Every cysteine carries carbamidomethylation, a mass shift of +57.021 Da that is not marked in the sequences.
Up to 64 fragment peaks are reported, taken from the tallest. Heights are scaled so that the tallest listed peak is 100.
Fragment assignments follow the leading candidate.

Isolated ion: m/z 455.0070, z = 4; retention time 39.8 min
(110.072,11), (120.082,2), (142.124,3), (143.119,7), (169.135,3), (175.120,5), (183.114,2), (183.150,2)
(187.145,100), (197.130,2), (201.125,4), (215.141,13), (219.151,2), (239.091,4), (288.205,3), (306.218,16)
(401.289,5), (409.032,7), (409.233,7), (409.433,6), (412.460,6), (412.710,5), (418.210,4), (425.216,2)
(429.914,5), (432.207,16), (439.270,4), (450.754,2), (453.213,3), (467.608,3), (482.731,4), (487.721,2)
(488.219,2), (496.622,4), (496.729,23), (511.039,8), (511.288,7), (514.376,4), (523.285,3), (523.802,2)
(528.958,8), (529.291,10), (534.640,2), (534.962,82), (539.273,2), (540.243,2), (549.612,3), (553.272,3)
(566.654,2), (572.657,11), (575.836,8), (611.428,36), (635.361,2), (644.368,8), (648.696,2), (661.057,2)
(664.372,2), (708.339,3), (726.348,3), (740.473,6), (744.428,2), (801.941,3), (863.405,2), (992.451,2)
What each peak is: 175.120 = y1 +R, 288.205 = y2 +I, 401.289 = y3 +L, 514.376 = y4 +L, 611.428 = y5 +P, 306.218 = y5^2, 740.473 = y6 +E, 439.270 = y7^2 +H, 575.836 = y10^2 +SSV, 644.368 = y11^2 +H, 429.914 = y11^3, 467.608 = y12^3 +I, 744.428 = y13^2 +S, 496.622 = y13^3, 801.941 = y14^2 +N[Deamidated], 534.962 = y14^3, 572.657 = y15^3 +I, 215.141 = b2 +TI, 539.273 = b10^2, 523.802 = y9-NH3^2, 635.361 = y11-H2O^2, 197.130 = b2-H2O, 187.145 = a2, 450.754 = precursor-NH3^4, 183.114 = internal SI-H2O, 201.125 = internal SI, 425.216 = internal SIHS, 453.213 = internal N[Deamidated]SIH, 110.072 = immonium H
Peptide call: TIN[Deamidated]SIHSSVHEPLLIR
Match probability: 99%
Calculated mass: 1815.9843 Da
Mass error: +8.0 ppm
Share of listed intensity explained: 68%
Protein's organism: Homo sapiens
Stretches of unproven order: S7-V9

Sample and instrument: The biological material was derived from Homo sapiens. How were the ions fragmented? By HCD.